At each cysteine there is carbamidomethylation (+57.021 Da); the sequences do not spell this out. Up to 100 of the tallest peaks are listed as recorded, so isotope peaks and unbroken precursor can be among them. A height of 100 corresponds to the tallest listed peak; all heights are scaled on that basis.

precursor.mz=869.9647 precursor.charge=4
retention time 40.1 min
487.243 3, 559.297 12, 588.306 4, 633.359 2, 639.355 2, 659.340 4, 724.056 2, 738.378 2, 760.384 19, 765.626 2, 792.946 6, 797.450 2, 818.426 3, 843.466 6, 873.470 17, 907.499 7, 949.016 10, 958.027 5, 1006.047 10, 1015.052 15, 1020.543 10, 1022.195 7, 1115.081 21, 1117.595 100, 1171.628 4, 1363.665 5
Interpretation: LTEAAEKAKIELSSLTQTNMSLPFITATADGPK - probable, 90%
Modifications: none; Chemical formula: C152H254N38O52S; Explained intensity: 90%; Bond coverage: 12 of 32; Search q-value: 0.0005; Order taken from the database: L1-L15, M20-L22, A29-K33
Fragment assignments:
y11 1117.595
b21-H2O 2+ 1115.081
y8 760.384
y9 873.470
b19 2+ 1015.052
y11 2+ 559.297
b19-H2O 2+ 1006.047
b18-H2O 2+ 949.016
y10 1020.543
b17 2+ 907.499
b15 2+ 792.946
b16 2+ 843.466
b18 2+ 958.027
b22-H2O 2+ 1171.628
y7 659.340
y6 588.306
y5 487.243

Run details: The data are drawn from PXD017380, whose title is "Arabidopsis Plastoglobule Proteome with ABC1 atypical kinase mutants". Species sampled: Arabidopsis thaliana. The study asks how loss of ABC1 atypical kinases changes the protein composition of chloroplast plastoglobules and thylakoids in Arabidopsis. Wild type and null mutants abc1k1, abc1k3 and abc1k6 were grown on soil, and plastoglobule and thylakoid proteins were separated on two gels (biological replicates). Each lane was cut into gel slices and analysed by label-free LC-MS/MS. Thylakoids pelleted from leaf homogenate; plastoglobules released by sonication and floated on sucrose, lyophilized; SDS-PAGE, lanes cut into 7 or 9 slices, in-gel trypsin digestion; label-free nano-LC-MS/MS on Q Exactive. Proteolysis: trypsin. Measurements were performed with Q Exactive as the instrument.